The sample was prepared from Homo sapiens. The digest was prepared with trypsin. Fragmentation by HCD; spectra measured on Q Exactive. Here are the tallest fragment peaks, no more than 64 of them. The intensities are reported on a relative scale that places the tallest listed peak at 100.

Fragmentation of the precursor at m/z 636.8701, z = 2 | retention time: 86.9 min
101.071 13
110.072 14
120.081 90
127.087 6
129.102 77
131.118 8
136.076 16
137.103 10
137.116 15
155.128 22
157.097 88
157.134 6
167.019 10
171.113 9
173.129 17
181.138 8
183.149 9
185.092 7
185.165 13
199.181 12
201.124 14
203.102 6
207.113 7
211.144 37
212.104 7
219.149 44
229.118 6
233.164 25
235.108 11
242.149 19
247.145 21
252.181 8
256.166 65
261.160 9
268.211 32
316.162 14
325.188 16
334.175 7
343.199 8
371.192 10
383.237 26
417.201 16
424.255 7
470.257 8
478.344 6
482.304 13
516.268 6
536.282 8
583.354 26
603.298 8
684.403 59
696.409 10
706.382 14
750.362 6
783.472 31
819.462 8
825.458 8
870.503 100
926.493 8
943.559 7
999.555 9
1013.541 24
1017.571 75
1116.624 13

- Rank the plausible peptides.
  1) GVVFSVTTVDLK(+8.01) (confidence 0.99)

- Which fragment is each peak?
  {"155.128": "y_1", "268.211": "y_2", "383.237": "y_3", "482.304": "y_4", "583.354": "y_5", "684.403": "y_6", "783.472": "y_7", "870.503": "y_8", "1017.571": "y_9", "157.097": "b_2", "256.166": "b_3", "137.116": "y_1-H2O", "999.555": "y_9-H2O", "129.102": "a_2", "173.129": "VT-CO internal", "185.092": "TT-H2O internal", "201.124": "VT internal", "203.102": "TT internal", "207.113": "FS-CO internal", "219.149": "VF-CO internal", "229.118": "DL internal", "235.108": "FS internal", "247.145": "VF internal", "334.175": "VFS internal", "417.201": "TTVD internal", "120.081": "immonium F"}

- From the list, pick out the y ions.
  y1, y2, y3, y4, y5, y6, y7, y8 and y9.

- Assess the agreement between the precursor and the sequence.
  The calculated m/z is 636.8681, so the error is +3.1 ppm.

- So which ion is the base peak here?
  The m/z 870.503 peak is y_8, meaning the last 8 residues (SVTTVDLK), charge 1+.